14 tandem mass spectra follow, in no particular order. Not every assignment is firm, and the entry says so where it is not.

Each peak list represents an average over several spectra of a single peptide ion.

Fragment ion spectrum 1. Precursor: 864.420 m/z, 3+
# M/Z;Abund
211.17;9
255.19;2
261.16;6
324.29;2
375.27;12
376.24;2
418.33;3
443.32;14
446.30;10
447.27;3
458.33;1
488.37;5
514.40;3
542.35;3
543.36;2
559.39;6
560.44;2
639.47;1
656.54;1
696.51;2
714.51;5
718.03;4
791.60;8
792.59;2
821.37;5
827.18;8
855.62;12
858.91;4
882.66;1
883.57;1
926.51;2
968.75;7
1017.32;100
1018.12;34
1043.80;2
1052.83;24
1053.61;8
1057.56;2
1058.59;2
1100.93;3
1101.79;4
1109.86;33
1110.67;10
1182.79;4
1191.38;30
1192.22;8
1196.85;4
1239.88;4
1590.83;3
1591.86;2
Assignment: LPYNAPIIQFSSWMGGDRDGNPR [0.99]
Explained intensity: 65%
Peak assignments: y(18)^2 (1017.32), y(20)^2 (1109.86), y(21)^2 (1191.38), y(19)^2 (1052.83), y(4) (443.32), y(15)^2 (855.62), b(2) (211.17), y(14)^2 (791.60), y(17)^2 (968.75), b(5) (559.39), y(6) (714.51), b(4) (488.37), y(22)^2 (1239.88), y(13)^2 (718.03), b(5)-NH3 (542.35), y(9)-NH3 (926.51), y(10)-NH3 (1057.56), y(2)-NH3 (255.19), b(5) M+1 (560.44), b(8) (882.66)

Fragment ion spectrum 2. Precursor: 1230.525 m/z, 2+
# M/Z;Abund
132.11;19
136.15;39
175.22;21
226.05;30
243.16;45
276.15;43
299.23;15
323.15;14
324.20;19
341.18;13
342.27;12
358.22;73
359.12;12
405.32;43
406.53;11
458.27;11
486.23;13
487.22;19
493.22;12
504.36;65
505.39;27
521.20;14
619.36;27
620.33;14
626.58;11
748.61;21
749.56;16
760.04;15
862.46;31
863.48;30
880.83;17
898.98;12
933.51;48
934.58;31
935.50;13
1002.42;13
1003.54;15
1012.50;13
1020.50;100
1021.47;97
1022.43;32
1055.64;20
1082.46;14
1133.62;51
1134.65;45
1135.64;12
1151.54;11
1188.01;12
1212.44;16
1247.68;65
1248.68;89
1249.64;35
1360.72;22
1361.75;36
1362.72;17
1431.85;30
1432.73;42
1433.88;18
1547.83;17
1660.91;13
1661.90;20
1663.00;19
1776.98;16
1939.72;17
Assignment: NQDYYDNDALN(deam)LSANEDVETR [0.85] or NQDYYDN(deam)DALNLSANEDVETR [0.05] or NQDYYDNDALNLSAN(deam)EDVETR [0.05]
Explained intensity: 68%
Peak assignments under the best match: y(9) (1020.50), y(11) (1248.68), b(3) (358.22), y(4) (504.36), y(10) (1133.62), y(8) (933.51), b(2) (243.16), y(10) M+1 (1134.65), y(2) (276.15), y(3) (405.32), y(13) (1432.73), imm. Y (136.15), y(12) (1361.75), y(11) M+1 (1249.64), y(7) (862.46), y(8) M+1 (934.58), b(2)-NH3 (226.05), y(4) M+1 (505.39), y(5) (619.36), y(6) (748.61), y(1) (175.22), y(15) (1661.90), y(4)-NH3 (487.22), y(15) M+1 (1663.00), y(13) M+1 (1433.88), y(14) (1547.83), b(17)-NH3 or y(17) (1939.72), y(12) M+1 (1362.72), b(10) (1212.44), y(16) (1776.98), y(9)-NH3 (1003.54), b(9)-NH3 (1082.46), y(5) M+1 (620.33), b(4) (521.20), b(3)-NH3 (341.18), a(4) (493.22), b(3) M+1 (359.12)

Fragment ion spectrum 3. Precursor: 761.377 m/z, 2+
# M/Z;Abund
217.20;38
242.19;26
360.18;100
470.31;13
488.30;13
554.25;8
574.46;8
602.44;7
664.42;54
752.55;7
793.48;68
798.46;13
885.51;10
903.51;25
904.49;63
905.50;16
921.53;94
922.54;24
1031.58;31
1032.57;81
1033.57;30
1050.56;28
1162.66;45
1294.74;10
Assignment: LDMLQQETTLDSK [0.90]
Explained intensity: 76%
Peak assignments: b(3) (360.18), y(8) (921.53), y(9)-NH3 or a(9) (1032.57), y(7) (793.48), y(8)-NH3 (904.49), y(6) (664.42), y(10) (1162.66), y(2)-NH3 (217.20), y(8)-H2O (903.51), y(8) M+1 (922.54), y(8)-NH3 M+1 (905.50), precursor-H2O^2 (752.55)

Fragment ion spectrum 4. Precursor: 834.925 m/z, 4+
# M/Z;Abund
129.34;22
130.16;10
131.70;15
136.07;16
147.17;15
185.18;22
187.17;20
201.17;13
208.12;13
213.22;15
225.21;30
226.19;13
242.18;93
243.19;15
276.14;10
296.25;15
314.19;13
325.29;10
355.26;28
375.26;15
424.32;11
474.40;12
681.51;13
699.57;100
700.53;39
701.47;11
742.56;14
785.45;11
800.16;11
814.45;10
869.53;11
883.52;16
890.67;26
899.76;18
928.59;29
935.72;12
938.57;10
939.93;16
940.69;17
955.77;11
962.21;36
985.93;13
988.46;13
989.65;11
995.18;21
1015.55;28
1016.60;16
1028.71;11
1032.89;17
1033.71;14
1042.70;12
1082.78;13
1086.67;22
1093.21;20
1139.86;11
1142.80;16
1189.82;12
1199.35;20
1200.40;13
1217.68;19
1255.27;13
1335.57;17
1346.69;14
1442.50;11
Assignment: LQLVTIYDLNHESLTLHEMASGGDPGAVVEK [0.99]
Explained intensity: 58%
Peak assignments: y(7) (699.57), b(2) (242.18), y(7) M+1 (700.53), y(27)^3 (962.21), b(2)-NH3 (225.21), y(10) (928.59), b(3) (355.26), y(11) (1015.55), y(25)^3 (890.67), y(12) (1086.67), y(28)^3 (995.18), y(13) (1217.68), y(29)^3 (1032.89), y(19)-H2O^2 (940.69), y(11) M+1 (1016.60), imm. Y (136.07), y(3) (375.26), y(1) (147.17), y(15)^2 (742.56), y(14) (1346.69), y(21)^2 (1082.78), y(7)-H2O (681.51), b(9)-NH3 (1042.70), y(4) (474.40), y(22)^2 (1139.86), y(27)^2 (1442.50), y(2) (276.14), y(8) (814.45)

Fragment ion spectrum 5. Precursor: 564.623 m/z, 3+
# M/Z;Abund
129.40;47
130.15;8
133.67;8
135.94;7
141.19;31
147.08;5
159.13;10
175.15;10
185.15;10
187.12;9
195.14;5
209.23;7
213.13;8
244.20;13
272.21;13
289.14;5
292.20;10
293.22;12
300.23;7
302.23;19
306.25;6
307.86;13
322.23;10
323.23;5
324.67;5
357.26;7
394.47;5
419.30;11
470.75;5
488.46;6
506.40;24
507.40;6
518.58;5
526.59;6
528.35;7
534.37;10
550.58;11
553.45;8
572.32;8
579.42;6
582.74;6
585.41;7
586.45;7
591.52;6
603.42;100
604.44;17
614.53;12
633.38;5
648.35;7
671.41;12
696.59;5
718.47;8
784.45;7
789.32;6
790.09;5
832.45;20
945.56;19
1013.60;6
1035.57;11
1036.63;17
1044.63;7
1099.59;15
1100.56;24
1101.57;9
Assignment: NPDLAHVLNDPSIMR [0.99]
Explained intensity: 38%
Peak assignments: y(5) (603.42), y(4) (506.40), y(7) (832.45), y(8) (945.56), y(5)^2 (302.23), y(5) M+1 (604.44), y(3) (419.30), y(1) (175.15), y(6) (718.47), y(5)-NH3 (586.45), b(6) (648.35), y(9) (1044.63), y(10)^2 (591.52), y(2) (306.25), y(4) M+1 (507.40), b(6)^2 (324.67), b(2)-NH3 (195.14), y(2)-NH3 (289.14)

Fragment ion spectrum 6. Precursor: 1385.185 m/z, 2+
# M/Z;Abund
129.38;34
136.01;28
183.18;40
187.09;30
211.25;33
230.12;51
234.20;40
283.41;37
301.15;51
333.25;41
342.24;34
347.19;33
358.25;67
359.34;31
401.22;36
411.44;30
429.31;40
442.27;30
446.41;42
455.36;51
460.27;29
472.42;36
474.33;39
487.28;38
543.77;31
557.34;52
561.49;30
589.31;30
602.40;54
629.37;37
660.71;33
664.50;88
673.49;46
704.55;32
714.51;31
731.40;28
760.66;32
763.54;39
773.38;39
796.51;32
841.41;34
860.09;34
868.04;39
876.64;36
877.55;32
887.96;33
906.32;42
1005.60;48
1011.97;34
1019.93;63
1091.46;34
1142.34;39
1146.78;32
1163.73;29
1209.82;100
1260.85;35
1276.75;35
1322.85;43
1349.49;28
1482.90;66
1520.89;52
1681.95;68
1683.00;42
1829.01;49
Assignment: NDAGEPFPLFAQC(cam)LGFELVSMIVSK [0.99]
Explained intensity: 37%
Peak assignments: y(11) (1209.82), y(6) (664.50), y(15) (1681.95), b(4) (358.25), y(13) (1482.90), b(3) (301.15), b(2) (230.12), y(16) (1829.01), y(9) (1005.60), y(12) (1322.85), y(4) (446.41), y(15) M+1 (1683.00), y(3) (333.25), y(2) (234.20), y(7) (763.54), y(20)^2 (1142.34), b(5) (487.28), y(8) (876.64), b(7) (731.40)

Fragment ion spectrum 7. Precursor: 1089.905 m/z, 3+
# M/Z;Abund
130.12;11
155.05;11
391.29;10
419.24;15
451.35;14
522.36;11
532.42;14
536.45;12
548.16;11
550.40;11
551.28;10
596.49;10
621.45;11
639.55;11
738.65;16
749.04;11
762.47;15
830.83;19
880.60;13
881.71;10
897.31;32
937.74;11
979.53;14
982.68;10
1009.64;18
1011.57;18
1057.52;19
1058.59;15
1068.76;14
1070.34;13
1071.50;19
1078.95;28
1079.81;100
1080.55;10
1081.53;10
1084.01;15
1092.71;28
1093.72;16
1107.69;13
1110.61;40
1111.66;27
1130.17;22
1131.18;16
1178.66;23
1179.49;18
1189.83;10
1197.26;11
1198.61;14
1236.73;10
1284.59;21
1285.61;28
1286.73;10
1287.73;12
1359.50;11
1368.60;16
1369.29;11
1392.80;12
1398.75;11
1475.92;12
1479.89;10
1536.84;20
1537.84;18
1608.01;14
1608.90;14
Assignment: LPAHLYTNVTPPQ(deam)QVAGSTIANLSTRPEYK [0.60] or LPAHLYTNVTPPQQ(deam)VAGSTIANLSTRPEYK [0.40]
Protein's organism: Zea mays
Peak assignments under the best match: y(20)^2 (1079.81), b(10) (1110.61), b(10)-H2O (1092.71), b(10) M+1 (1111.66), y(10) (1178.66), y(21)^2 (1130.17), y(14) (1536.84), b(15)^2 (830.83), y(14) M+1 (1537.84), b(9) (1009.64), y(10) M+1 (1179.49), y(25)^2 (1368.60), b(10)-H2O M+1 (1093.72), precursor-H2O^3 (1084.01), b(4) (419.24), y(15) (1608.01), b(5) (532.42), y(15) M+1 (1608.90), y(7) (880.60), y(9) (1107.69), y(4) (536.45), y(12) (1392.80), y(1)-NH3 (130.12), y(13) or b(28)^2 (1479.89), y(18)^2 (982.68), b(21)^2 (1081.53), a(4) (391.29), y(23)^2 (1236.73)

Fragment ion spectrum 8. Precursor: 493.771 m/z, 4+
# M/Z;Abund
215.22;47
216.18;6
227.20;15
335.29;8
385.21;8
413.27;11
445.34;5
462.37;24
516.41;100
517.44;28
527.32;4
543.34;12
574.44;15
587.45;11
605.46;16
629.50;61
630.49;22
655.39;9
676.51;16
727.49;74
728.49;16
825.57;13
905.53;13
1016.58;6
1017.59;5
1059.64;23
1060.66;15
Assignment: LEDNAEIKPHVPLLNNR [0.90]
Explained intensity: 63%
Peak assignments: y(4) (516.41), y(5) (629.50), a(2) (215.22), y(4) M+1 (517.44), y(9) (1059.64), y(5) M+1 (630.49), y(9) M+1 (1060.66), b(10)^2 (574.44), y(7) (825.57), b(5) (543.34), y(7)^2 (413.27), b(6)-NH3 (655.39), y(3)-H2O (385.21)

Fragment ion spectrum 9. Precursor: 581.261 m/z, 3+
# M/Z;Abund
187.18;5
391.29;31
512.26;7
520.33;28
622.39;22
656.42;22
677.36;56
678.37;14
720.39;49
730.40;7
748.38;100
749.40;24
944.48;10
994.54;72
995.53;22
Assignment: RDEEM(ox)APYITESER [0.90]
Explained intensity: 78%
Peak assignments: b(6) (748.38), y(8) (994.54), b(5) (677.36), y(3) (391.29), y(4) (520.33), b(6) M+1 (749.40), y(8) M+1 (995.53), b(5) M+1 (678.37), b(6)-H2O (730.40), b(4)-H2O (512.26), y(3)-H2O^2 (187.18)

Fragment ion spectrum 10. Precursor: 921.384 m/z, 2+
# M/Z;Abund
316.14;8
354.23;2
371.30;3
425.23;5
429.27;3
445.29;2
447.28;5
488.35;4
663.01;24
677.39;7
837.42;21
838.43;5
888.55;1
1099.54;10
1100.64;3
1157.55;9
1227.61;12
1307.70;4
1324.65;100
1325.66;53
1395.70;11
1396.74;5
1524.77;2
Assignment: MGEEAPAGYVC(cam)EGGVC(cam)R [0.90]
Explained intensity: 89%
Peak assignments: y(12) (1324.65), y(12) M+1 (1325.66), y(12)^2 (663.01), y(7) (837.42), y(11) (1227.61), y(13) (1395.70), y(9) (1099.54), y(6) (677.39), y(13) M+1 (1396.74), y(7) M+1 (838.43), b(4) (447.28), y(12)-NH3 (1307.70), b(4)-H2O (429.27), y(9) M+1 (1100.64), y(14) (1524.77), b(9)-H2O (888.55)

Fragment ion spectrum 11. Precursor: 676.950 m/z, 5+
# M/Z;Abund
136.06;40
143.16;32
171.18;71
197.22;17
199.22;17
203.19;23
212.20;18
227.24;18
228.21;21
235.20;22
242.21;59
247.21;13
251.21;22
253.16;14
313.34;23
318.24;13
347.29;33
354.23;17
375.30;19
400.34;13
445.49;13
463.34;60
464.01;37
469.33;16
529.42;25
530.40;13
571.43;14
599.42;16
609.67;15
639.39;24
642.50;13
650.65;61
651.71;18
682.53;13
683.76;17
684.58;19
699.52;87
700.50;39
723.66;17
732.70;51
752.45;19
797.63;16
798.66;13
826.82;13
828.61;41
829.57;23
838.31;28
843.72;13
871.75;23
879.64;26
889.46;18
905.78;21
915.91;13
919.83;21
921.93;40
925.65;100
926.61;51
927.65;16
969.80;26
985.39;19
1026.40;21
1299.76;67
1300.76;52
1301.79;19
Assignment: LGAVFMPHGLGHLLGIDTHDPGGYPEGLERPK [0.99]
Explained intensity: 58%
Peak assignments: y(8) (925.65), y(6) (699.52), b(2) (171.18), y(12) (1299.76), y(12)^2 (650.65), y(8)^2 (463.34), b(3) (242.21), y(12) M+1 (1300.76), y(8) M+1 (926.61), y(7) (828.61), y(26)^3 (921.93), imm. Y (136.06), y(6) M+1 (700.50), a(2) (143.16), y(18)^2 (969.80), y(4) (529.42), a(4) (313.34), y(7) M+1 (829.57), y(19)^2 (1026.40), y(19)^3 (684.58), y(2)-NH3 (227.24), b(12)^2 (609.67), y(5) (642.50), y(6)-NH3 (682.53), y(24)^3 (843.72), y(3) (400.34)

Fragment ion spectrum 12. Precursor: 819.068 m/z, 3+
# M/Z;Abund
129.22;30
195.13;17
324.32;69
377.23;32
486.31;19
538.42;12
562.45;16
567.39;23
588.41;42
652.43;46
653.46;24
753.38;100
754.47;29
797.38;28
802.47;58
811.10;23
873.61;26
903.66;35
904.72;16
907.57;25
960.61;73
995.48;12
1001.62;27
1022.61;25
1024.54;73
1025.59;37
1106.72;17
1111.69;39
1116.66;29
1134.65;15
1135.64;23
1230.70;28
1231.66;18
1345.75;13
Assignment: PILLIHGEQDNNSGTLTM(ox)QSDR [0.90]
Explained intensity: 52%
Peak assignments: y(6) (753.38), y(9) (1024.54), b(3) (324.32), y(5) (652.43), y(10) (1111.69), y(9) M+1 (1025.59), y(3) (377.23), b(10) (1116.66), y(6) M+1 (754.47), b(11) (1230.70), b(9) (1001.62), b(8) (873.61), y(5) M+1 (653.46), b(11) M+1 (1231.66)

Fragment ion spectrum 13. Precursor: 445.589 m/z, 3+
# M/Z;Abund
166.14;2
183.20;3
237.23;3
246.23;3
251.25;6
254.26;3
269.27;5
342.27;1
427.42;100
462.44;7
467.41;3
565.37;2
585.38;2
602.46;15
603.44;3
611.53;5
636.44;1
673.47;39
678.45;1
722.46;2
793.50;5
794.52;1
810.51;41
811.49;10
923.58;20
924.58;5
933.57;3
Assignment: LANILHANELAR [0.99]
Explained intensity: 52%
Peak assignments: y(7) (810.51), y(6) (673.47), y(8) (923.58), y(5) (602.46), y(7) M+1 (811.49), y(8)^2 (462.44), y(8) M+1 (924.58), y(11)^2 (611.53), y(7)-NH3 (793.50), y(5) M+1 (603.44), y(2) (246.23), y(7)-NH3 M+1 (794.52)

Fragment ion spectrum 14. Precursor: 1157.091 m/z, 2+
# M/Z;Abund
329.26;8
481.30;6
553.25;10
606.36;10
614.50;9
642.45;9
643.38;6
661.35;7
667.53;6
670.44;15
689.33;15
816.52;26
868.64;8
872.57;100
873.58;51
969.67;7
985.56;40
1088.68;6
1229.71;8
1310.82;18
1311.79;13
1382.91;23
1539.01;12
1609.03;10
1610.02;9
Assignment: QDDM(ox)QAAGVALVLIGPGSVEQAK [0.60]
Peak assignments: y(9) (872.57), y(9) M+1 (873.58), y(10) (985.56), b(8)-NH3 (816.52), y(13) (1310.82), y(13) M+1 (1311.79), y(17) (1609.03), a(5) (606.36), y(17) M+1 (1610.02), y(3)-NH3 (329.26), y(6) (661.35), a(11) (1088.68)

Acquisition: The biological source of the sample is Zea mays. For these spectra the fragmentation method was HCD. Low-resolution MS/MS; allow 0.5 m/z on fragment masses.